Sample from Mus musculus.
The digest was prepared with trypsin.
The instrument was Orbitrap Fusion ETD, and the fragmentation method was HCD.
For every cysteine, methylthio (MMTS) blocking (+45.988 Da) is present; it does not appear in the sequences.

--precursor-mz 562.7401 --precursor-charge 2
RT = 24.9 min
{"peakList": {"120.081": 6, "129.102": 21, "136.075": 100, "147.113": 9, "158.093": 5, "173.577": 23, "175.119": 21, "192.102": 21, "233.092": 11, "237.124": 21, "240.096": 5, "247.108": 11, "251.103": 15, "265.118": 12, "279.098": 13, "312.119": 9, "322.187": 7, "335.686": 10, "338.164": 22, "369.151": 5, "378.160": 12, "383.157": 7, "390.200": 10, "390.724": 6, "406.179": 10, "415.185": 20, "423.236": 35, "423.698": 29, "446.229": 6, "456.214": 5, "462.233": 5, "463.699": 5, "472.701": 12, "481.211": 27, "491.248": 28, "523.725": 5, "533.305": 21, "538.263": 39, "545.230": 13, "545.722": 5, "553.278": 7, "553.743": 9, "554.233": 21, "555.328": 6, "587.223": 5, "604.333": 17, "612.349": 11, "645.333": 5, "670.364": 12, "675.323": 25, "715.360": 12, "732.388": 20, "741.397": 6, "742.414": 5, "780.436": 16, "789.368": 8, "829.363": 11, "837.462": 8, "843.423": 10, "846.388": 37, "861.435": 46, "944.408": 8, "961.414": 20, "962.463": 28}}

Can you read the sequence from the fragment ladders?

Neutral precursor mass: 1123.466 Da, from m/z 562.7401 at charge 2+.

y-ion ladder, read starting at the C-terminus, from H2O plus a proton (19.018):
y1 175.119: +156.101 = R
y2 322.187: +147.068 = F
y3 423.236: +101.049 = T
y4 538.263: +115.027 = D
y5 675.323: +137.060 = H
y6 789.368: +114.045 = N
y7 846.388: +57.020 = G
y8 961.414: +115.026 = D
Whole peptide (MH+) minus the last y ion: 163.06 = Y

Take a proton (1.007) as the start and read the b series from the N-terminus:
b2 279.098: +278.091 = possibly D + Y, or F + M, or M + M(+15.99)
b ion 587.223: +308.125 = a gap of unknown composition

The peptide that matches is YDGNHDTFR, with a calculated mass of 1123.468 Da.

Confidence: almost certain
Peak labels: 175.12 = y1 | 322.19 = y2 | 423.24 = y3 | 538.26 = y4 | 675.32 = y5 | 338.16 = y5²⁺ | 789.37 = y6 | 846.39 = y7 | 423.70 = y7²⁺ | 961.41 = y8 | 481.21 = y8²⁺ | 279.10 = b2 | 587.22 = b5 | 158.09 = y1-NH3 | 829.36 = y7-NH3 | 415.19 = y7-NH3²⁺ | 472.70 = y8-NH3²⁺ | 251.10 = a2 | 553.74 = parent-H2O²⁺ | 554.23 = parent-NH3²⁺ | 120.08 = immonium F | 136.08 = immonium Y